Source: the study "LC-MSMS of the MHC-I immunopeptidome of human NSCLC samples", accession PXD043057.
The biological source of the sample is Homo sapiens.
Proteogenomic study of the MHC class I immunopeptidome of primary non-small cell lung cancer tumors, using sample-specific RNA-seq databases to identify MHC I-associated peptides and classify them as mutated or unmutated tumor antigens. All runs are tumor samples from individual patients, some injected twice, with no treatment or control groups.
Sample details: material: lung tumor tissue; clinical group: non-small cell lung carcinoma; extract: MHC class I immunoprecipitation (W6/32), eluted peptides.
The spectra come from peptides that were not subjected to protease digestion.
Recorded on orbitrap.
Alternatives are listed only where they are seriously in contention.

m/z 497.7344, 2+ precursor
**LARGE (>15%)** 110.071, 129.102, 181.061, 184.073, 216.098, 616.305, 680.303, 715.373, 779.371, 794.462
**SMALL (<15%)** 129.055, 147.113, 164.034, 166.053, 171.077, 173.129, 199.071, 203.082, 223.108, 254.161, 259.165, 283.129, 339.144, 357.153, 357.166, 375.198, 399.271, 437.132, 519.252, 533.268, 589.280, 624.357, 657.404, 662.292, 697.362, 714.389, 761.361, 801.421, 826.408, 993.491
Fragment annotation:
166.05,y1+
680.30,y6+
779.37,y7+
216.10,b2+
519.25,y5-CH4SO+
616.31,y6-CH4SO+
662.29,y6-H2O+
715.37,y7-CH4SO+
761.36,y7-H2O+
199.07,b2-NH3+
Suggested sequence: SQVPRSSSM[Oxidation]
Reliability: fairly confident, 90%
PTMs: oxidation on M9; Molecular formula: C38H67N13O16S; Precursor mass error: -0.7 ppm; Matched intensity: 59%; Backbone bonds with an ion: 3 of 8; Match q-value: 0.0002; Protein's organism: Homo sapiens; Measured neutral mass: 993.454 Da